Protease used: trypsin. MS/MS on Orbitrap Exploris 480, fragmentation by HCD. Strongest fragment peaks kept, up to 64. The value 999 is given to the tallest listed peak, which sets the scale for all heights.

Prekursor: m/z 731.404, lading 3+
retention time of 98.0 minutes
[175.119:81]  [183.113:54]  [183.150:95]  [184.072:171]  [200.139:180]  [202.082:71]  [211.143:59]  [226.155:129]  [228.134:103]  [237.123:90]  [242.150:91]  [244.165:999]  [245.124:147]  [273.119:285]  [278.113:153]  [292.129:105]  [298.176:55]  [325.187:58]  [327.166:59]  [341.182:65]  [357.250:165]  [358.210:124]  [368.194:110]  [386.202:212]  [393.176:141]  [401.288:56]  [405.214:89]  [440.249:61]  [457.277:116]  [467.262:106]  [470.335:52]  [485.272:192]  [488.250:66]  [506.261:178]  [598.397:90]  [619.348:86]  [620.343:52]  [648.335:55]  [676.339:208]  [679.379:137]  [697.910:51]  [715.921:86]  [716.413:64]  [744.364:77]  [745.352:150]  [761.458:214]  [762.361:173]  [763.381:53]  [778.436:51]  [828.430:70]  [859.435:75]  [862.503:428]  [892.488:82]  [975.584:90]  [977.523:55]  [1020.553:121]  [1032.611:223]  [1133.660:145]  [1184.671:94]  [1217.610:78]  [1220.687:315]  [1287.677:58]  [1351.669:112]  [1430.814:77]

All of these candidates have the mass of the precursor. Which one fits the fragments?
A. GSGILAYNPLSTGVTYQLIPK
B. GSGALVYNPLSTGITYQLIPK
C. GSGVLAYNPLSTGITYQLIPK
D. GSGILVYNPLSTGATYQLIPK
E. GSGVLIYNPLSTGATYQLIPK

GSGALVYNPLSTGITYQLIPK, candidate B. b and y ion matches: 7 for A, 19 for B, 17 for C, 7 for D and 7 for E.

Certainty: almost certain
Assigned peaks:
- y(2), 244.165
- y(3), 357.250
- y(4), 470.335
- y(5), 598.397
- y(6), 761.458
- y(7), 862.503
- y(8), 975.584
- y(9), 1032.611
- y(10), 1133.660
- y(11), 1220.687
- y(13), 1430.814
- y(13) 2+, 715.921
- b(3), 202.082
- b(4), 273.119
- b(5), 386.202
- b(6), 485.272
- b(7), 648.335
- b(9), 859.435
- b(13), 1217.610
- y(2)-H2O, 226.155
- b(3)-H2O, 184.072
- b(5)-H2O, 368.194
- b(6)-H2O, 467.262
- b(8)-H2O, 744.364
- b(8)-NH3, 745.352
- a(4), 245.124
- a(5), 358.210
- a(6), 457.277
- a(7), 620.343
- internal-PL-CO, 183.150
- internal-PL, 211.143
- internal-QL, 242.150
- internal-YN, 278.113
- internal-YQ, 292.129
- internal-PLS, 298.176
- internal-NPL, 325.187
- internal-TYQ, 393.176
- internal-YQL, 405.214
- internal-YNPL, 488.250
- internal-ITYQ, 506.261